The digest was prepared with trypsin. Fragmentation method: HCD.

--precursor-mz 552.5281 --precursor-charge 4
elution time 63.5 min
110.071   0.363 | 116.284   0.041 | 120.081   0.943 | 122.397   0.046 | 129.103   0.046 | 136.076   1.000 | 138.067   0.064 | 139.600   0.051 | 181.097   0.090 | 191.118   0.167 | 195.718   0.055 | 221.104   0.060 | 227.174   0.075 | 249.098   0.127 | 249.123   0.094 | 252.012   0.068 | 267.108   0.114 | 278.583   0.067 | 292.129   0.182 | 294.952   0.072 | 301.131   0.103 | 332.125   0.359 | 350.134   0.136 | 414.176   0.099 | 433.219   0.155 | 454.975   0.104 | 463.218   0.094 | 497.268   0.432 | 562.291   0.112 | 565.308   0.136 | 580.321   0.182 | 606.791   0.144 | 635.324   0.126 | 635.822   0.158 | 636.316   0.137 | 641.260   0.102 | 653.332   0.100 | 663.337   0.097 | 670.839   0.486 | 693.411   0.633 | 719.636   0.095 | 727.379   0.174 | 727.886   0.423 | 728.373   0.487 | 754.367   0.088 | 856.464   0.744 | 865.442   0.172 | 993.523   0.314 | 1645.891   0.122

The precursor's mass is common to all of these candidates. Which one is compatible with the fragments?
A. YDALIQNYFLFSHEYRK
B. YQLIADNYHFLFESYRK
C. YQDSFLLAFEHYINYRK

C, sequence YQDSFLLAFEHYINYRK. b and y ions matched in the spectrum: 2 for A, 1 for B and 10 for C.

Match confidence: high
Annotated peaks:
110.071: H immonium
120.081: F immonium
129.103: y1-H2O
136.076: Y immonium
227.174: LL internal
249.098: EH-H2O internal
267.108: EH internal
292.129: b2
301.131: HY internal
332.125: DSF-H2O internal
350.134: DSF internal
414.176: FEH internal
463.218: DSFL internal
497.268: y7 2+
580.321: y4
635.324: y9 2+
635.822: y9 2+ isotope
641.260: b5
670.839: y10 2+
693.411: y5
727.379: y11 2+
856.464: y6
993.523: y7